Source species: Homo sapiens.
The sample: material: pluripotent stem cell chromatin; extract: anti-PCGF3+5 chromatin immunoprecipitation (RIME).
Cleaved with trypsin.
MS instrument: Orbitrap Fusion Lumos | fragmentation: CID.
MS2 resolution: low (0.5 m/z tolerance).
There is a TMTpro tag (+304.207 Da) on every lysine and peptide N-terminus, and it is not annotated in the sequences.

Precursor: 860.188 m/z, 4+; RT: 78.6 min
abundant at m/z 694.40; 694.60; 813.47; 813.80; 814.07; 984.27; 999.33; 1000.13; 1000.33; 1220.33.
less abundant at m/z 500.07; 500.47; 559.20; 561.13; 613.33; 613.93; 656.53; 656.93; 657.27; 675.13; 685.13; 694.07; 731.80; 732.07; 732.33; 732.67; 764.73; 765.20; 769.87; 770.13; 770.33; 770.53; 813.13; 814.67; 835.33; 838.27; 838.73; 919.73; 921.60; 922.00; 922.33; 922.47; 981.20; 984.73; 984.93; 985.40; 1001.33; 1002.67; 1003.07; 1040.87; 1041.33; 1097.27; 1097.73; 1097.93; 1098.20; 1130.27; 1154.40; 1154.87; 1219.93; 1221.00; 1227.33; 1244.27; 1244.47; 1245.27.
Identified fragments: y4 at 561.13, y5 +N at 675.13, y8 +PNL at 999.33, y9 +M at 1130.27, y10 +N at 1244.47, b11++ at 984.27, b12++ +I at 1040.87, b14++ +LN at 1154.40, y5-H2O at 657.27, y6-H2O at 770.33, b3++ or y8++ at 500.47, y20++ or b15++ at 1219.93, y10 iso1 at 1245.27
Likeliest peptide: FN(deam)KDQQSAFYEILNMPNLNEEQR - 35% / FNKDQ(deam)QSAFYEILNMPNLNEEQR - 25% / FNKDQQ(deam)SAFYEILNMPNLNEEQR - 20% / FNKDQQSAFYEILN(deam)MPNLNEEQR - 10%
Positional isomers that this scan does not fully resolve.
Organism: Staphylococcus aureus | Neutral mass: 3436.723 Da